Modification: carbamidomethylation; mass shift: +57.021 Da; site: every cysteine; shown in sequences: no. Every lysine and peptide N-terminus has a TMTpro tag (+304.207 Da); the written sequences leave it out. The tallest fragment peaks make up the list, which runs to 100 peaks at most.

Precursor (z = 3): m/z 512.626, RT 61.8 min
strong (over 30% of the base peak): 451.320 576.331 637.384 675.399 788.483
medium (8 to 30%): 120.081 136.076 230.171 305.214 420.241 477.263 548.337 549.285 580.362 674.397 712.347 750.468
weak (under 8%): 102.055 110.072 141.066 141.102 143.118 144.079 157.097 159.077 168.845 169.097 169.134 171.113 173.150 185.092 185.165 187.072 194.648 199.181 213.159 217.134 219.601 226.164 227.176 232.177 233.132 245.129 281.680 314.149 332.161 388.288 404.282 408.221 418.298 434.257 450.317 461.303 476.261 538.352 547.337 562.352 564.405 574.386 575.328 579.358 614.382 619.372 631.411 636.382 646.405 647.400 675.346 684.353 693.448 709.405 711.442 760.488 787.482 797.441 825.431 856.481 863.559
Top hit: EDYLM(ox)IK
Estimated confidence: firm, 99%
PTMs: oxidation on M5
Elemental formula: C57[13C]14H116N10[15N]4O20S
Explained intensity: 20%
Bonds covered: 6 of 6
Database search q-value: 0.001
Neutral mass: 1534.856 Da
Stretches of unproven order: none
Fragment ions:
m/z 451.32: y1
m/z 226.16: y1++
m/z 564.41: y2
m/z 711.44: y3
m/z 434.26: b1
m/z 549.29: b2
m/z 712.35: b3
m/z 825.43: b4
m/z 684.35: a3
m/z 797.44: a4
m/z 102.06: Imm-E
m/z 136.08: Imm-Y
m/z 305.21: whole tag
Looks chimeric with: DGVVLIGEK (3+), giving b2 477.26, b3 576.33, y2 580.36, y3 637.38, b4 675.40, y4 750.47, b5 788.48

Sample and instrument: The sample originates from Arabidopsis thaliana. The sample: material: seedlings; medium: MS solid medium. The digesting enzyme was trypsin. These are HCD spectra acquired on Q Exactive HF.